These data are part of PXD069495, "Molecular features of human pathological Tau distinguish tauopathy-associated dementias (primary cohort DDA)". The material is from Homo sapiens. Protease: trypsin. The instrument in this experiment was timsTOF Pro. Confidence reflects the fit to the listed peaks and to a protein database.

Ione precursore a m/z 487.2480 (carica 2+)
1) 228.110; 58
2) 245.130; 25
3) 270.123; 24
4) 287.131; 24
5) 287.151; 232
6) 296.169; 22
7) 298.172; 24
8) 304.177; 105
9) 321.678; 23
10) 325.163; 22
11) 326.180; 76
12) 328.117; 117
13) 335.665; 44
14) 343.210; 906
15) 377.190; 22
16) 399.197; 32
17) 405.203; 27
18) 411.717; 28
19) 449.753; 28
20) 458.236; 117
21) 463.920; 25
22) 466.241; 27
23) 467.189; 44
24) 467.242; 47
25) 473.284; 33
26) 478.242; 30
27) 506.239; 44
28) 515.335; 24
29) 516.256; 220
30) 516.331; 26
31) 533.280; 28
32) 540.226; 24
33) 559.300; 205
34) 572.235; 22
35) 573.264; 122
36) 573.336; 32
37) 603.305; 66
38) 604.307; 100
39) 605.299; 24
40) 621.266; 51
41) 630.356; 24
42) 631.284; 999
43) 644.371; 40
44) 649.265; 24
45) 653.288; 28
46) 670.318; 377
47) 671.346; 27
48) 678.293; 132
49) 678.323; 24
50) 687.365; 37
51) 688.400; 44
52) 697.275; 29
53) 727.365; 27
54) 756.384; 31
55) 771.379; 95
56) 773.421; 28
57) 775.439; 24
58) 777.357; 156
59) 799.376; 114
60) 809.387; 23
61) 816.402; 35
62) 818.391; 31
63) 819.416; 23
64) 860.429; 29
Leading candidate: FRPDDPAR (confidence 99%)
Mods: none
Chemical formula: C42H64N14O13
Mass error: +3.8 ppm
Explained intensity: 66%
Bond coverage: 5 of 7
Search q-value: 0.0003
Taxon: Homo sapiens
Cleavage: one end was not made by the enzyme
Identified fragments: y5++ at 287.131, b2-NH3 at 287.151, b2 at 304.177, y3-NH3 at 326.180, internal PDD at 328.117, y6++ at 335.665, y3 at 343.210, y7-NH3++ at 405.203, y4 at 458.236, p-H2O++ at 478.242, b4 at 516.256, y5 at 573.264, b5 at 631.284, y6-NH3 at 653.288, y6 at 670.318, a7 at 771.379, b7 at 799.376, y7-NH3 at 809.387